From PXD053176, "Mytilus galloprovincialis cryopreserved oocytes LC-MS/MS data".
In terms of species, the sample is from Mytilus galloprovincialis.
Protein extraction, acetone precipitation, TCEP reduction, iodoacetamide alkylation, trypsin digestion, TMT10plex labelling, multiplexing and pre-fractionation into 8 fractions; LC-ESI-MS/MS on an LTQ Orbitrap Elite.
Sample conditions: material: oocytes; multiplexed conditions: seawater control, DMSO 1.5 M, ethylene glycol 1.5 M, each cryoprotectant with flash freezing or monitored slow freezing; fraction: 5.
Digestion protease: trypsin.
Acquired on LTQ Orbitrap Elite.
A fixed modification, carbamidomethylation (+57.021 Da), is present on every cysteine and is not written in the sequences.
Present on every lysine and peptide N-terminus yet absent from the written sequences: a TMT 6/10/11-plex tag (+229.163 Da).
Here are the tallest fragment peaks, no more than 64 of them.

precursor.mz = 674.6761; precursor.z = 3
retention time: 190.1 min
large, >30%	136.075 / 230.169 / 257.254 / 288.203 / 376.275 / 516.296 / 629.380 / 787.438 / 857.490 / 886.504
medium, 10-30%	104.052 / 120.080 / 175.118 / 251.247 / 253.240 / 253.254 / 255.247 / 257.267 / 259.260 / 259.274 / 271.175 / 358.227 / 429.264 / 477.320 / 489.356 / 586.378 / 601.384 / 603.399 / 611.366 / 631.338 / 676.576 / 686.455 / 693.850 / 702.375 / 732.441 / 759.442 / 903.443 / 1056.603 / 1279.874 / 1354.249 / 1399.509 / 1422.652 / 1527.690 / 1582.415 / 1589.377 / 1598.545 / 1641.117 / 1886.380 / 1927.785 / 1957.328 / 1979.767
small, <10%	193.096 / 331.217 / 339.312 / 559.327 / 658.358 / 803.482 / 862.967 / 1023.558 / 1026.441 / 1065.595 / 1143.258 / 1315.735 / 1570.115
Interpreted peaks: 104.052 imm. M, 175.118 y1, 230.169 intact tag, 271.175 y2-17, 288.203 y2, 358.227 b1, 429.264 b2, 516.296 b3, 601.384 a4, 611.366 b4-18, 629.380 b4, 631.338 y5, 702.375 y6, 857.490 b6, 903.443 y8
Suggested sequence: QASILDMMNSAVEDLR (prob. 50%); alternatively QASILDMMNSAVEDIR (prob. 50%)
Precursor neutral mass: 2021.006 Da